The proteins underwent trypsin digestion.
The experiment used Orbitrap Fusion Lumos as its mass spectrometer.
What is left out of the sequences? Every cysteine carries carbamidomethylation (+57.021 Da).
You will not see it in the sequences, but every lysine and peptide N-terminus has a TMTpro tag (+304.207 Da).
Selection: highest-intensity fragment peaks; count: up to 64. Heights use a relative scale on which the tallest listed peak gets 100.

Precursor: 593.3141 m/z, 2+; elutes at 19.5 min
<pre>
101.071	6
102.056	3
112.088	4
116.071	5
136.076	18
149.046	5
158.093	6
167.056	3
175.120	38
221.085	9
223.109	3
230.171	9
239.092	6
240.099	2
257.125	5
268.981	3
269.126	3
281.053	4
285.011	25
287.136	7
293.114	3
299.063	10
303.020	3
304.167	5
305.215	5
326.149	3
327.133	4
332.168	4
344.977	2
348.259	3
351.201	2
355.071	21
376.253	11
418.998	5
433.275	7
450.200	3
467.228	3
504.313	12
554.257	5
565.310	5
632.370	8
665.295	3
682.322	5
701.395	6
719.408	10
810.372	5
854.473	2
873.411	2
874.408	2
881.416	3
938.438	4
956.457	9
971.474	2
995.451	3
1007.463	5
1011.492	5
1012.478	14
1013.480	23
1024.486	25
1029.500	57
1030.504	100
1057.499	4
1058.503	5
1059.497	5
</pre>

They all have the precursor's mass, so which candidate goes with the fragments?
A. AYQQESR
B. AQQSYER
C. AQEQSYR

Choose B, AQQSYER.

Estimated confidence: high, 99%
Fragment annotation:
175.120 y1
304.167 y2
467.228 y3
554.257 y4
682.322 y5
810.372 y6
376.253 b1
504.313 b2
632.370 b3
719.408 b4
1011.492 b6
158.093 y1-NH3
287.136 y2-NH3
450.200 y3-NH3
665.295 y5-NH3
701.395 b4-H2O
348.259 a1
101.071 immonium Q
102.056 immonium E
112.088 immonium R-NH3
136.076 immonium Y
305.215 cleaved tag